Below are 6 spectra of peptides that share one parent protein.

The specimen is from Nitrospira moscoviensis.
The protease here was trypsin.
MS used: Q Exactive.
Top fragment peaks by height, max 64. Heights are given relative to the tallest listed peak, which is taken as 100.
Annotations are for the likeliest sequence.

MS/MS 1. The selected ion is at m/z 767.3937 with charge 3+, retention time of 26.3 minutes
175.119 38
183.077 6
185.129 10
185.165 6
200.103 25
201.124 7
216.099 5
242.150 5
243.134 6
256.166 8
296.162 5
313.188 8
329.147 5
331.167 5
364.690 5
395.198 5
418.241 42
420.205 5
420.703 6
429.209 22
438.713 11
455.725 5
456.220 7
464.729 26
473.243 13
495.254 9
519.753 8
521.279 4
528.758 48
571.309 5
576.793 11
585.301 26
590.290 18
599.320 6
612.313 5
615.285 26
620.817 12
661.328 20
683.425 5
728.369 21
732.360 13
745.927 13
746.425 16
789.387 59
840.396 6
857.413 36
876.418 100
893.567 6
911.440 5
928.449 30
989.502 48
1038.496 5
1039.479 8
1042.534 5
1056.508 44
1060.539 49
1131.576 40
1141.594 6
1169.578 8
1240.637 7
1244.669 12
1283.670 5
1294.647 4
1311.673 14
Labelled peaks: 175.119 -> y1, 185.129 -> internal LA, 200.103 -> internal AQ, 201.124 -> internal LS, 216.099 -> internal NT, 242.150 -> internal QL, 243.134 -> internal LE, 256.166 -> internal LAA, 313.188 -> internal AQL, 329.147 -> internal EAQ, 331.167 -> y6^2, 364.690 -> b6^2, 395.198 -> y8^2, 418.241 -> y3, 420.205 -> b7-H2O^2, 429.209 -> b7^2, 438.713 -> y9^2, 455.725 -> b8-H2O^2, 464.729 -> b8^2, 495.254 -> y10^2, 519.753 -> b9-H2O^2, 528.758 -> b9^2, 585.301 -> b10^2, 590.290 -> y5, 615.285 -> b5, 620.817 -> b11^2, 661.328 -> y6, 728.369 -> b6, 732.360 -> y7, 789.387 -> y8, 857.413 -> b7, 876.418 -> y9, 928.449 -> b8, 989.502 -> y10, 1038.496 -> b9-H2O, 1039.479 -> b9-NH3, 1042.534 -> y11-H2O, 1056.508 -> b9, 1060.539 -> y11, 1131.576 -> y12, 1240.637 -> b11, 1244.669 -> y13, 1283.670 -> a12, 1294.647 -> b12-NH3, 1311.673 -> b12
Ranking:
1) QRNTDLEAQLAALSGAAGDKDR | 99%

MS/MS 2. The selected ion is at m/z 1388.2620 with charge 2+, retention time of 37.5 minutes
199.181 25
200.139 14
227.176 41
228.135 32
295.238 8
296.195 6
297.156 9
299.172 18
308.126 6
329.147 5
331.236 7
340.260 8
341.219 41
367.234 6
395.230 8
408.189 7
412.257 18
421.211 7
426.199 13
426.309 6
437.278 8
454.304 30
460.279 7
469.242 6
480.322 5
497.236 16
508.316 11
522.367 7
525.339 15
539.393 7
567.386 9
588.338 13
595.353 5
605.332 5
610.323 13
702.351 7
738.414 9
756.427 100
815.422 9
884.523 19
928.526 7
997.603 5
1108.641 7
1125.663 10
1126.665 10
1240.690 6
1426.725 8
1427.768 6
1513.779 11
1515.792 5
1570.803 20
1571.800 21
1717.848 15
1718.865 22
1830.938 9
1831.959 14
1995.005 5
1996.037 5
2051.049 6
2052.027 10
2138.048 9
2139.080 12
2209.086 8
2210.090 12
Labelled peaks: 199.181 -> a2, 200.139 -> internal IN-CO, 227.176 -> b2, 228.135 -> internal IN, 297.156 -> internal PAGA, 299.172 -> internal NLA, 308.126 -> internal SGY, 329.147 -> internal AGAE, 331.236 -> y3, 340.260 -> b3, 341.219 -> internal LIN, 412.257 -> internal INLA, 421.211 -> internal SGYL, 426.199 -> internal PAGAE, 426.309 -> a4, 437.278 -> b4-NH3, 454.304 -> b4, 460.279 -> y4, 497.236 -> internal PAGAEA, 539.393 -> a5, 567.386 -> b5, 588.338 -> y6, 738.414 -> y8-H2O, 756.427 -> y8, 884.523 -> y9, 928.526 -> b9-NH3, 997.603 -> y10, 1108.641 -> y11-NH3, 1125.663 -> y11, 1126.665 -> y11+i, 1240.690 -> y12, 1513.779 -> y15, 1570.803 -> y16, 1571.800 -> y16+i, 1717.848 -> y17, 1718.865 -> y17+i, 1830.938 -> y18, 2051.049 -> y20, 2138.048 -> y21, 2209.086 -> y22, 2210.090 -> y22+i
Ranking:
1) LLINLASGYLFGSGEDQLKPAGAEALK | 90%

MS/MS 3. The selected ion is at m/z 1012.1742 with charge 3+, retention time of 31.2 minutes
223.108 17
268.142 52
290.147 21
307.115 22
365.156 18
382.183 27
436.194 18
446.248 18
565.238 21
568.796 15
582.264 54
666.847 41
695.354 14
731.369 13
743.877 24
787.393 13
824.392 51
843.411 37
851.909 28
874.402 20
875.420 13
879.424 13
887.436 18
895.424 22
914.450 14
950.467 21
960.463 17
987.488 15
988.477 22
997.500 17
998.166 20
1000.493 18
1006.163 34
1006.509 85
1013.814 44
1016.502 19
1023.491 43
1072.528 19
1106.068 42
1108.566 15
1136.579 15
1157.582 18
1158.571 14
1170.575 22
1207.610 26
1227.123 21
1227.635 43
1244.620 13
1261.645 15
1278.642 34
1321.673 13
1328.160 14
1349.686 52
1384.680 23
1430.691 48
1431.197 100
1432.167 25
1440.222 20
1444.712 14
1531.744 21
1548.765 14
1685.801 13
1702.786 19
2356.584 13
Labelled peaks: 268.142 -> b2, 290.147 -> y2, 365.156 -> b3-NH3, 382.183 -> b3, 436.194 -> b4-NH3, 446.248 -> y3, 565.238 -> b5-NH3, 568.796 -> b10^2, 582.264 -> b5, 666.847 -> y13^2, 695.354 -> b6, 731.369 -> y14^2, 743.877 -> b14^2, 787.393 -> b15^2, 824.392 -> b7, 843.411 -> y16^2, 851.909 -> b16^2, 874.402 -> y8-NH3, 887.436 -> b17^2, 895.424 -> b8, 914.450 -> y18^2, 950.467 -> b19-H2O^2, 987.488 -> y9-NH3, 997.500 -> y20-H2O^2, 1006.163 -> precursor-H2O^3, 1006.509 -> y20^2, 1023.491 -> b9, 1072.528 -> b21^2, 1106.068 -> y22^2, 1136.579 -> b10, 1157.582 -> y11-NH3, 1158.571 -> b23^2, 1170.575 -> y23^2, 1207.610 -> b11, 1227.123 -> y24^2, 1227.635 -> y24^2+i, 1244.620 -> y12-NH3, 1261.645 -> y12, 1278.642 -> b12, 1349.686 -> b13, 1430.691 -> b28^2, 1431.197 -> b28^2+i, 1444.712 -> y14-NH3, 1531.744 -> y15-NH3, 1548.765 -> y15, 1685.801 -> y16, 1702.786 -> b16
Ranking:
1) (pyro)-QRNAELEAQLAAAHSEASGLLTASGERDR | 99%

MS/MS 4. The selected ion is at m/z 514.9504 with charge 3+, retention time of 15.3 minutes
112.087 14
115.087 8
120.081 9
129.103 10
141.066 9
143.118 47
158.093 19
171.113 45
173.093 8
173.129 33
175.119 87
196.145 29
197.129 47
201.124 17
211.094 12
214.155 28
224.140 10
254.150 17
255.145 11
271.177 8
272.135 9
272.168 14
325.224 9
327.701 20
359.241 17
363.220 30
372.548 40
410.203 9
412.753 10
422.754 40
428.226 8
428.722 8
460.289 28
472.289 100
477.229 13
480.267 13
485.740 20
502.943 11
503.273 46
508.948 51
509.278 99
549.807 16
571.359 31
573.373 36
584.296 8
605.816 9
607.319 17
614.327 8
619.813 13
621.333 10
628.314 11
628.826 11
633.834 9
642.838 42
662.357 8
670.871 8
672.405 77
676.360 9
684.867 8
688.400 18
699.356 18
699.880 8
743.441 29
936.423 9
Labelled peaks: 112.087 -> immonium R-NH3, 158.093 -> y1-NH3, 173.093 -> internal TA, 175.119 -> y1, 214.155 -> a2, 224.140 -> b2-H2O, 271.177 -> y2-NH3, 272.135 -> internal DR, 359.241 -> y3, 410.203 -> b4-H2O, 422.754 -> y7^2, 428.226 -> b7^2, 460.289 -> y4, 477.229 -> b8-NH3^2, 480.267 -> y8^2, 485.740 -> b8^2, 508.948 -> precursor-H2O^3, 509.278 -> precursor-NH3^3, 549.807 -> y9-NH3^2, 573.373 -> y5, 584.296 -> b10-NH3^2, 607.319 -> y10-NH3^2, 619.813 -> b11-NH3^2, 642.838 -> y11-NH3^2, 684.867 -> b12^2, 688.400 -> y6
Ranking:
1) QLADRDRDLTALR | 99%

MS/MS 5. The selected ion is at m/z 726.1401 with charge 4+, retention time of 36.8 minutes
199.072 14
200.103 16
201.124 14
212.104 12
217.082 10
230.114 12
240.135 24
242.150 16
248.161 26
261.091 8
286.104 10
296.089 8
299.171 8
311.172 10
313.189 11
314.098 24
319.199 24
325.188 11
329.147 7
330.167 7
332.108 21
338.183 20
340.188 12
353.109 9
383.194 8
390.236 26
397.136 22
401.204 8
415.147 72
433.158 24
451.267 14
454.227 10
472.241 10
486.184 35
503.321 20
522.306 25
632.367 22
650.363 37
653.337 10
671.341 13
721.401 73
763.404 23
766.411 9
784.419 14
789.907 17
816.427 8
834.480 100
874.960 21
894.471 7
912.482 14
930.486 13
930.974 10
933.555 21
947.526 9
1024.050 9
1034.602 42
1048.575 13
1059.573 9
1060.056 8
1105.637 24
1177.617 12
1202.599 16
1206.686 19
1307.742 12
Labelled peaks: 212.104 -> b3-H2O, 230.114 -> b3, 242.150 -> internal LAG, 248.161 -> y2, 299.171 -> internal GLQ, 313.189 -> internal AQL, 319.199 -> y3, 325.188 -> b4-H2O, 329.147 -> internal EAQ, 330.167 -> internal SLE, 390.236 -> y4, 401.204 -> internal ASLE, 454.227 -> b5-H2O, 472.241 -> b5, 503.321 -> y5, 632.367 -> y6, 671.341 -> b7, 763.404 -> y7, 766.411 -> b8-H2O, 784.419 -> b8, 789.907 -> y15^2, 816.427 -> y8-H2O, 874.960 -> y17^2, 894.471 -> b10-H2O, 912.482 -> b10, 947.526 -> y9, 1024.050 -> y20^2, 1048.575 -> y10, 1059.573 -> y21^2, 1177.617 -> y11
Ranking:
1) AASLEAQLAGLQGISGEKETLAMELAATK | 99%

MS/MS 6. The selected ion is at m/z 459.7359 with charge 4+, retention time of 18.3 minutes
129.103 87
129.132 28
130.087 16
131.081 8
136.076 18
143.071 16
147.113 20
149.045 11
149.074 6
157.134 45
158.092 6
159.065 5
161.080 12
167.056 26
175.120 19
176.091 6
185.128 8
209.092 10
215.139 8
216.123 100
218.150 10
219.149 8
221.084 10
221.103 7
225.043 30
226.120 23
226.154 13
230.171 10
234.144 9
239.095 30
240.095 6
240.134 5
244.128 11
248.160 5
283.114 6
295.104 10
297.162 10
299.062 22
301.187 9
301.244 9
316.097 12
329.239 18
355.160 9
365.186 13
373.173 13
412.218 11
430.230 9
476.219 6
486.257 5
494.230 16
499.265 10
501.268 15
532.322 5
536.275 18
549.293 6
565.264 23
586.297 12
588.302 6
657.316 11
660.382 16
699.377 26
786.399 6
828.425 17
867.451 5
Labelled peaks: 129.103 -> y1-H2O, 130.087 -> y1-NH3, 147.113 -> y1, 218.150 -> y2, 226.120 -> b2-H2O, 244.128 -> b2, 301.187 -> y3-CH4SO, 355.160 -> b3-H2O, 365.186 -> y3, 373.173 -> b3, 430.230 -> y4-CH4SO, 476.219 -> y4-H2O, 486.257 -> b4, 494.230 -> y4, 501.268 -> y5-CH4SO, 536.275 -> b10^2, 565.264 -> y5, 588.302 -> y6-CH4SO
Ranking:
1) DKELSGLRGDLSAEM(ox)AK | 99%

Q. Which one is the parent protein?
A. Putative Outer membrane protein, OmpA/MotB family (NITMOv2_0198, A0A0K2G6R5).

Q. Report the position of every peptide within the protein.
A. QLADRDRDLTALR (88-100), QRNTDLEAQLAALSGAAGDKDR (139-160), QRNAELEAQLAAAHSEASGLLTASGERDR (170-198), AASLEAQLAGLQGISGEKETLAMELAATK (210-238), DKELSGLRGDLSAEMAK (252-268), LLINLASGYLFGSGEDQLKPAGAEALK (298-324).

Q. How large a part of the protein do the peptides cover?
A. They cover 137 of 415 residues (33%).